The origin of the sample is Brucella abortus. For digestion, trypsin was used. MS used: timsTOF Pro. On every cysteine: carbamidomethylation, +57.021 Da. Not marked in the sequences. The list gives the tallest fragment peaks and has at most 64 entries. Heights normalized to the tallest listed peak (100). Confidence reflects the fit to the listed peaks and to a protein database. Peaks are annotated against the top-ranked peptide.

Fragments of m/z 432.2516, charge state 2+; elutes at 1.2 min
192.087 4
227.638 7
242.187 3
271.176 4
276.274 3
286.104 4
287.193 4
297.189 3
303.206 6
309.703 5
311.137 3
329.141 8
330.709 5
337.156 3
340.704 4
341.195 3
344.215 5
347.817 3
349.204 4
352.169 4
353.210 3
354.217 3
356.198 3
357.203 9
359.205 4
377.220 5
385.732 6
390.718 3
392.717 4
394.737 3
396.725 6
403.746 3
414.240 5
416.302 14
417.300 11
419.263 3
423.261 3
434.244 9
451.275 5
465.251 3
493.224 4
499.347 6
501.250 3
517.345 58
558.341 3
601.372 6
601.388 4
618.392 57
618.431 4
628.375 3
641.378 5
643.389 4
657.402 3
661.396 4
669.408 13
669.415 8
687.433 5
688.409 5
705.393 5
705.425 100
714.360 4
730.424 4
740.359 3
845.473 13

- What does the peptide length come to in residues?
  Its length is 8 residues.

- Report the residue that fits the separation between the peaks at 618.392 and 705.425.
  With a residue mass of 87.032, serine (S) matches the gap of 87.033.

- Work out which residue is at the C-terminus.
  Arginine, i.e. R.

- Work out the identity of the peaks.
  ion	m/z
y3 +LKR	416.30
y4 +T	517.35
y5 +T	618.39
y5^2	309.70
y6 +S	705.43
y6^2	353.21
y7^2 +T	403.75
y5-NH3	601.37
y6-NH3	688.41
y6-H2O^2	344.22
y7-H2O^2	394.74
b4-H2O	329.14
internal LK	242.19

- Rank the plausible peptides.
  GTSTTLKR
Posterior probability: 99%
Also possible: none in contention

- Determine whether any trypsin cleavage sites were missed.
  1, C-terminal to K7.

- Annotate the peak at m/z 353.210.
  For m/z 353.210, the assignment is y6^2: the last 6 residues (STTLKR), charge 2+.